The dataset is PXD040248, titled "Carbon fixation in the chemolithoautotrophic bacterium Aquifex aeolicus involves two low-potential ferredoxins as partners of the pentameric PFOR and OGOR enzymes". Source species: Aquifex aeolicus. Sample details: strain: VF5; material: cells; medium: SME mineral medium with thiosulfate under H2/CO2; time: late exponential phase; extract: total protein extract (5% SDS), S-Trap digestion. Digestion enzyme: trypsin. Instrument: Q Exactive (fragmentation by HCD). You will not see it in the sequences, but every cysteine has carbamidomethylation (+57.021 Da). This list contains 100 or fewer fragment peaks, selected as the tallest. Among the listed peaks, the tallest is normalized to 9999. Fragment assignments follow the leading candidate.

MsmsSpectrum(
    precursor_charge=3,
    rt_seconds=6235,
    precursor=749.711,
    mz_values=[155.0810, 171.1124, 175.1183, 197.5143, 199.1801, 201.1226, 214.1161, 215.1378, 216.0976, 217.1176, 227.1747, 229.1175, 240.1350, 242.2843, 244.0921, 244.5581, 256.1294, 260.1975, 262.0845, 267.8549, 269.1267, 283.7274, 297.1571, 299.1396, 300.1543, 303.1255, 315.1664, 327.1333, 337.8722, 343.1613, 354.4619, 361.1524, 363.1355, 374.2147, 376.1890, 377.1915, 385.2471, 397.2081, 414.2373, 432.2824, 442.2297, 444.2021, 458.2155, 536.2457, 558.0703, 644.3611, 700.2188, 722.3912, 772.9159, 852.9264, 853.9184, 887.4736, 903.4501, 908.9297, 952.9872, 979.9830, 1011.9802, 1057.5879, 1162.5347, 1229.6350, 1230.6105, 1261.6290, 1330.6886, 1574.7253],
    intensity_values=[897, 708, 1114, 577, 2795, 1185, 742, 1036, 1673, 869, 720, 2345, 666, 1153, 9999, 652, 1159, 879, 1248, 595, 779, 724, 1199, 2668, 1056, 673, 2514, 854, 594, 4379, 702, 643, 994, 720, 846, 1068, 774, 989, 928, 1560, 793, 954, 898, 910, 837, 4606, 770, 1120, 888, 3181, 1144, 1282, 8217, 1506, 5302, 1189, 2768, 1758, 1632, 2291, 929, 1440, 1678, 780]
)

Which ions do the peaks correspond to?
171.1124 [internal GL]; 201.1226 [internal VT]; 215.1378 [internal TL]; 216.0976 [a_3]; 229.1175 [internal EV]; 244.0921 [b_3]; 260.1975 [y_2]; 262.0845 [internal TC]; 315.1664 [a_4]; 343.1613 [b_4]; 361.1524 [internal VTC]; 363.1355 [internal TCT]; 414.2373 [a_5]; 432.2824 [y_4]; 442.2297 [b_5]; 644.3611 [y_6]; 722.3912 [y_14++]; 772.9159 [y_15++]; 852.9264 [y_16++]; 887.4736 [y_8]; 903.4501 [y_17++]; 952.9872 [y_18++]; 1057.5879 [y_10]; 1229.6350 [y_12]; 1330.6886 [y_13]

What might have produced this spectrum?
GGEVVTCTLTGN(deam)GLKDPDTAIK (almost certain)

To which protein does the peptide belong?
Threonine synthase (thrC2, O66740), residues 310 to 331.